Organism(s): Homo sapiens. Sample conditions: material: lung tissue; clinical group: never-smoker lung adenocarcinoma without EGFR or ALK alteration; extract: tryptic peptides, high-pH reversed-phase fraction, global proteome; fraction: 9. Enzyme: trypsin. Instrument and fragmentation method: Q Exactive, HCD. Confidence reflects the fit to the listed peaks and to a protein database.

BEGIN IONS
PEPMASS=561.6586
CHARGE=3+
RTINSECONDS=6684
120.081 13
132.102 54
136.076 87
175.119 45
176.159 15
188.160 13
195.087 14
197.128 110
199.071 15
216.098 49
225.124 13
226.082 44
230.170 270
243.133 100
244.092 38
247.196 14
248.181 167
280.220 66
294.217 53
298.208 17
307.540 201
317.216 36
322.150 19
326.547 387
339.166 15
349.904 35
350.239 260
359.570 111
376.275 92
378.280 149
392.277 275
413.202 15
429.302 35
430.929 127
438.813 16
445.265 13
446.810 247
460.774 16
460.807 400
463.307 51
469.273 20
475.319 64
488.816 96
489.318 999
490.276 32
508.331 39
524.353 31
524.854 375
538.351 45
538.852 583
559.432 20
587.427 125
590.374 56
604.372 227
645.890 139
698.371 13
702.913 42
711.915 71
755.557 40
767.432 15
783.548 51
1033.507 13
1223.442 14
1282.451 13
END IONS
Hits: {"(+229.16)-K(+229.16)PVHGVMTNEI": "99%"}
Modifications: a TMT 6/10/11-plex tag on the N-terminus and a TMT 6/10/11-plex tag on K1
Calculated mass: 1681.9591 Da
Precursor mass error: -3.0 ppm
Share of listed intensity explained: 55%
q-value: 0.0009
Source protein: Mucin-5AC (MUC5AC, P98088)
Residues: 4993-5003
Neutral mass: 1681.954 Da
Order not fixed by the main ion series: P2-V3, T8-N9
Peak annotations: {"y1+": 132.10, "int. HG": 195.09, "int. PV": 197.13, "int. TN": 216.10, "int. NE-H2O": 226.08, "whole tag": 230.17, "y2-H2O+": 243.13, "int. NE": 244.09, "b1++": 294.22, "b3++": 392.28, "b4++": 460.81, "b5++": 489.32, "int. PVHGV": 490.28, "b6++": 538.85, "a1+": 559.43, "b1+": 587.43, "b7++": 604.37, "b8-H2O++": 645.89, "b9-H2O++": 702.91, "b9++": 711.92, "a3+": 755.56, "b10-H2O++": 767.43, "b3+": 783.55}